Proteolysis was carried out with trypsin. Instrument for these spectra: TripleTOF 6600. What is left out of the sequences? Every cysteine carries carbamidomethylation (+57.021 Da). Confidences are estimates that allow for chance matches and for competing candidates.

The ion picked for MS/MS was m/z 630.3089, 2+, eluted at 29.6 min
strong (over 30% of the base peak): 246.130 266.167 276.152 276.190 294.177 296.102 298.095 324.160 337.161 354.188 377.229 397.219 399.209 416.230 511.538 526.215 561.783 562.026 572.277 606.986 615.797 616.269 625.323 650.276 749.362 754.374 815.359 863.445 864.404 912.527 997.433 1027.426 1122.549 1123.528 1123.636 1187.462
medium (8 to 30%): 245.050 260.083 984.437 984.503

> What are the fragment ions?
276.152 y2 +EK | 294.177 y5++ +PIT | 863.445 y7 +EF | 1122.549 y9 +CV | 561.783 y9++ | 298.095 b2 +HC | 526.215 b4 +VE | 984.437 b8

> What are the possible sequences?
HCVEFPITEK
Chance of being right: 99%
Alternative assignments: nothing close

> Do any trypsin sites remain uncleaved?
None.

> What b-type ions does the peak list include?
b2, b4 and b8.

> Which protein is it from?
Cellular retinaldehyde binding/alpha-tocopherol transport (COLO4_24657, A0A1R3I8B9), residues 532 to 541.